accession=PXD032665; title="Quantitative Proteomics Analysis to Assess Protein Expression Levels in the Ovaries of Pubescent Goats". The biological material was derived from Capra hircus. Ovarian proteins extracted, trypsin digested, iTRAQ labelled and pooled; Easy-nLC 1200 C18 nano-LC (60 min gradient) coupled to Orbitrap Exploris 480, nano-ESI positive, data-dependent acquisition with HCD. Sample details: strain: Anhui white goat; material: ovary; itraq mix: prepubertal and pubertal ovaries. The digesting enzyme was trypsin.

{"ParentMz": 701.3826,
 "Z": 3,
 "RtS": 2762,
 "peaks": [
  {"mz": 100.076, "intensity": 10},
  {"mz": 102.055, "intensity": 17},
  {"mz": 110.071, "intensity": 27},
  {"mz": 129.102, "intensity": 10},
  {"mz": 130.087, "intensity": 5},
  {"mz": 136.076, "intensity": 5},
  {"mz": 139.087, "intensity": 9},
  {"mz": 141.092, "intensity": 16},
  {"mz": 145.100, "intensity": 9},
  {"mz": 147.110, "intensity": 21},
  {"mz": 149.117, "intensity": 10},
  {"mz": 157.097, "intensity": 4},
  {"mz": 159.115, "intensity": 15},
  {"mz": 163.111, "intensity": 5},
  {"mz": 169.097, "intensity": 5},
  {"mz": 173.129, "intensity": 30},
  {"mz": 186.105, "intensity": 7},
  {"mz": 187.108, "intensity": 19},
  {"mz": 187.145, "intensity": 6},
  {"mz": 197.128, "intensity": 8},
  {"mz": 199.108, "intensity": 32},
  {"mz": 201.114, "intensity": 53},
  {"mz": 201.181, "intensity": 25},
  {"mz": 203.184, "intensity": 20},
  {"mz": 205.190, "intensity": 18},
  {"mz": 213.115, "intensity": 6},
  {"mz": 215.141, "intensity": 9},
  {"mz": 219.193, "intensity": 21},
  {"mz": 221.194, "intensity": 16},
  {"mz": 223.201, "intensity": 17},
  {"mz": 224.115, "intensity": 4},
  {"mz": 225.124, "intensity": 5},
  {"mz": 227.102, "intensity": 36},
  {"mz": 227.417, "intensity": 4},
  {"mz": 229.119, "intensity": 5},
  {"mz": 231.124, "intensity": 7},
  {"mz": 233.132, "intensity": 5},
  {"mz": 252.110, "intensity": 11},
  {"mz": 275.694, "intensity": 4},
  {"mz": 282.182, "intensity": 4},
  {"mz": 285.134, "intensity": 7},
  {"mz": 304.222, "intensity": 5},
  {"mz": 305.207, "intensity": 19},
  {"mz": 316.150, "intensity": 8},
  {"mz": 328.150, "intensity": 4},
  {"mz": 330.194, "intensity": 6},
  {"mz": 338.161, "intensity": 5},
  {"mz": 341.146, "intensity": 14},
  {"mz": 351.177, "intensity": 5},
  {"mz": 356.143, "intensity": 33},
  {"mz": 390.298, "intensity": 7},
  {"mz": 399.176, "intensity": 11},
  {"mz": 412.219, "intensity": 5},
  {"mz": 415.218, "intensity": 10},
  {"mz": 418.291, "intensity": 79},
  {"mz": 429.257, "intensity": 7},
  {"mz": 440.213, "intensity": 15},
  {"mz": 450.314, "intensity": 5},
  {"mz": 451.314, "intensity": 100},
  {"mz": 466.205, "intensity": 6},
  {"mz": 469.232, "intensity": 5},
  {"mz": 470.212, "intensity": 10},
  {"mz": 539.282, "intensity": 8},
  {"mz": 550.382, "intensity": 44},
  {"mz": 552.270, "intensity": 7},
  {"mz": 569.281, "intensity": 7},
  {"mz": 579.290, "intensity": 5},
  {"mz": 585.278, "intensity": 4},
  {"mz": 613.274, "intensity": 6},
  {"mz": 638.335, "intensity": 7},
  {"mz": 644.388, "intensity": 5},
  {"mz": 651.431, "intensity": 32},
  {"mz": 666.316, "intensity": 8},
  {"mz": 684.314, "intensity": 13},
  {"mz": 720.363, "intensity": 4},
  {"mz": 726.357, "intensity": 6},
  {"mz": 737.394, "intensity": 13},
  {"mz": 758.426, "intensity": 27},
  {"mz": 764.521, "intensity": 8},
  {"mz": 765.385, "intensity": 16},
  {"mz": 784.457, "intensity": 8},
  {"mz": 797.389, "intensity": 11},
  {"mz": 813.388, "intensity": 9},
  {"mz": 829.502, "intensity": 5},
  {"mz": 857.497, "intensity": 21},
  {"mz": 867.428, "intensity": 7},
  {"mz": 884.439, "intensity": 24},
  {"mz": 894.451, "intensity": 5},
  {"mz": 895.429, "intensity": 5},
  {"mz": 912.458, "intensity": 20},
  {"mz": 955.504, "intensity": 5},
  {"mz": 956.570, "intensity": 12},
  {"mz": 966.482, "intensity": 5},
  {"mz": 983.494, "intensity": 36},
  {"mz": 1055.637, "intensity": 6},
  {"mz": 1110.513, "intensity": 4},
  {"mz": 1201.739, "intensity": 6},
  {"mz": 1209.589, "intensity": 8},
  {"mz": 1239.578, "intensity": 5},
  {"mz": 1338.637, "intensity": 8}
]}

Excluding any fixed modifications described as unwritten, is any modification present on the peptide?
Yes, the peptide carries an iTRAQ 8-plex tag on K16.

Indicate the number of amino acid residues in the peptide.
It contains 16 residues.

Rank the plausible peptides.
{"VSLDVNHFAPEELTVK(+304.21)": "secure"}

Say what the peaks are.
451.314 y1+ | 550.382 y2+ | 275.694 y2++ | 651.431 y3+ | 764.521 y4+ | 187.108 b2+ | 415.218 b4+ | 765.385 b7+ | 912.458 b8+ | 983.494 b9+ | 1209.589 b11+ | 1338.637 b12+ | 726.357 b13++ | 169.097 b2-H2O+ | 282.182 b3-H2O+ | 894.451 b8-H2O+ | 895.429 b8-NH3+ | 966.482 b9-NH3+ | 159.115 a2+ | 737.394 a7+ | 955.504 a9+ | 316.150 SLD internal | 351.177 VNH internal | 356.143 PEE internal | 399.176 NHF internal | 466.205 DVNH internal | 469.232 PEEL internal | 470.212 NHFA internal | 102.055 imm(E) | 110.071 imm(H)

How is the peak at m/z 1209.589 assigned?
The ion at m/z 1209.589 is b11+, corresponding to the first 11 residues (VSLDVNHFAPE), charge 1+.